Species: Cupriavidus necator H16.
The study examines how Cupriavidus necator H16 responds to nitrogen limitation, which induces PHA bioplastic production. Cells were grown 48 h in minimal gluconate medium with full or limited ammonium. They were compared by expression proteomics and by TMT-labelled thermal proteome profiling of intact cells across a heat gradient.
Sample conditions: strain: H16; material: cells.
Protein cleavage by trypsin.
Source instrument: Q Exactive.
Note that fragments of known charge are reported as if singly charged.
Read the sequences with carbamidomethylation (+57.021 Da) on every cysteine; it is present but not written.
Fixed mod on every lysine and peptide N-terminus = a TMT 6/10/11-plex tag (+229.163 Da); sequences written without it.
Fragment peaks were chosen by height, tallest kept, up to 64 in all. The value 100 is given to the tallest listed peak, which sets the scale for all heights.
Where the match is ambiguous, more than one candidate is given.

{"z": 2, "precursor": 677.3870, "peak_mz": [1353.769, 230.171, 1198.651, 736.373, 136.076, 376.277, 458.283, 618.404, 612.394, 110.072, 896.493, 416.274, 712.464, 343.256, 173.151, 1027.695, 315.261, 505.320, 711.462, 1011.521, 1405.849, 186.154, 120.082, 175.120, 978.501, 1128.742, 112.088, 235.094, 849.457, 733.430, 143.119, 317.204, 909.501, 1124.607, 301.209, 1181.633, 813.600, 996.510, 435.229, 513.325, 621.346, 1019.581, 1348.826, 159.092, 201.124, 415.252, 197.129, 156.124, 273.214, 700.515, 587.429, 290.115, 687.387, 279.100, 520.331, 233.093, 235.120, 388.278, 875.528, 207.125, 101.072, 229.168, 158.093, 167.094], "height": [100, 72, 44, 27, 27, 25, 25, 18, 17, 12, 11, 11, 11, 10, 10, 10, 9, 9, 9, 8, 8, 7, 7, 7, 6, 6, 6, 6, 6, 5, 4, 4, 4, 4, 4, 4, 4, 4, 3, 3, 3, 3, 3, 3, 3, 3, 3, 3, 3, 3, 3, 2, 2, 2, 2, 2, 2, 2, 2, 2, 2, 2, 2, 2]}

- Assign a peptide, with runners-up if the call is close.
  LDYDIEK
Posterior probability: 0.99

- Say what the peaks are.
  136.076 immonium Y, 230.171 cleaved tag, 315.261 a1, 343.256 b1, 376.277 y1, 458.283 b2, 505.320 y2, 618.404 y3, 621.346 b3, 733.430 y4, 736.373 b4, 849.457 b5, 896.493 y5, 978.501 b6, 1011.521 y6, 1353.769 parent